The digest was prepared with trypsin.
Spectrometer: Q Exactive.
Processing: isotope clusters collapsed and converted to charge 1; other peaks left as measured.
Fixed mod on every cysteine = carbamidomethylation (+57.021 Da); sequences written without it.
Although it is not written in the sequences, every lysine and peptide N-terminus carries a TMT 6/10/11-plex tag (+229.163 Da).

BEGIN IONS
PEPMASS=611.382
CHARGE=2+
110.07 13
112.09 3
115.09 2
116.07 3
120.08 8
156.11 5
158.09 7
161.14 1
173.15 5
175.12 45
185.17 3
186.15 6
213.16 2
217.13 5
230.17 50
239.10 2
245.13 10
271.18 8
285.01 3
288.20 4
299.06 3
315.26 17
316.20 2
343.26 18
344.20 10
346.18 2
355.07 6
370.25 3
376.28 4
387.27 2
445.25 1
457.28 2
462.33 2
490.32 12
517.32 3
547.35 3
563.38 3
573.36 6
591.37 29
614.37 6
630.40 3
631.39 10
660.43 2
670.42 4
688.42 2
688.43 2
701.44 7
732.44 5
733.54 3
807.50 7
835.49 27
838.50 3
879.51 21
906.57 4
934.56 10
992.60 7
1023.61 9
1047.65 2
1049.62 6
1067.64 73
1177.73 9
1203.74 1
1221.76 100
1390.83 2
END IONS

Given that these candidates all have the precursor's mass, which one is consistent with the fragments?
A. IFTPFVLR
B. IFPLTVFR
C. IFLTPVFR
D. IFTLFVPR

Best fit: A
The b and y ion matches total 14 for A, 6 for B, 6 for C and 9 for D.

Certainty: very high
Interpreted peaks:
immonium R-NH3 112.09
immonium F 120.08
y1-NH3 158.09
y1 175.12
int(VL-CO) 185.17
int(VL) 213.16
int(PF-CO) 217.13
cleaved tag 230.17
int(PF) 245.13
y2-NH3 271.18
y2 288.20
a1 315.26
y5(2+) 316.20
b1 343.26
int(PFV) 344.20
int(FTP) 346.18
y3-NH3 370.25
y3 387.27
int(TPFV) 445.25
int(PFVL) 457.28
a2 462.33
b2 490.32
y4-NH3 517.32
a3 563.38
b3-H2O 573.36
b3 591.37
y5-NH3 614.37
y5 631.39
a4 660.43
b4-H2O 670.42
b4 688.43
y6 732.44
a5 807.50
b5 835.49
y7 879.51
a6 906.57
b6 934.56
b7 1047.65
precursor 1221.76